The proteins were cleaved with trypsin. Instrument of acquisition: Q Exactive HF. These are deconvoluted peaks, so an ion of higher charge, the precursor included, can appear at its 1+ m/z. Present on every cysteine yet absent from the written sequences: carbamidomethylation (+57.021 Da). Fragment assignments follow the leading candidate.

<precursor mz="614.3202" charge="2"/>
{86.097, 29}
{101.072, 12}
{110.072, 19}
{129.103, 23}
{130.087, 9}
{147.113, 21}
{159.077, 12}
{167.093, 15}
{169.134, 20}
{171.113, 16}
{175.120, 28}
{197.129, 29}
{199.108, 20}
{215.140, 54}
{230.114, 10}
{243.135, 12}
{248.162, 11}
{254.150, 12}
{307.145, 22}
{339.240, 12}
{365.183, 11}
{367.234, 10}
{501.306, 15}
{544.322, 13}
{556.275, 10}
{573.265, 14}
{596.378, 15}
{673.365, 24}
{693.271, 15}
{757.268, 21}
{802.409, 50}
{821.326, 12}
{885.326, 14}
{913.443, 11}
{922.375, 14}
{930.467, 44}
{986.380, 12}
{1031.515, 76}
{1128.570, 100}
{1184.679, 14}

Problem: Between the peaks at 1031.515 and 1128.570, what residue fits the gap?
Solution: Gap 97.055: proline (P), residue mass 97.053.

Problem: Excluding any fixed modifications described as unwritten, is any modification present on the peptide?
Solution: No modifications to list.

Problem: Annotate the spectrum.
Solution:
86.097	imm(L/I)
101.072	imm(Q)
169.134	a_2
171.113	internal PT-CO
175.120	y_1
197.129	b_2
199.108	internal PT
230.114	internal TQ
544.322	y_5
556.275	y_10-NH3²⁺
673.365	y_6
802.409	y_7
913.443	y_8-NH3
930.467	y_8
1031.515	y_9
1128.570	y_10

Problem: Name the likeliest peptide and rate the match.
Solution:
* VPTQEENAALR - near certain, 99%

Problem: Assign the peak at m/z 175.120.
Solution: The identity of the m/z 175.120 peak is y_1: the last residue (R), charge 1+.

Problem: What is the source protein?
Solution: UTRA domain protein (SRIMR7_23030, A0ABY3Z3Z9), residues 136 to 146.

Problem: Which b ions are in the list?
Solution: b2.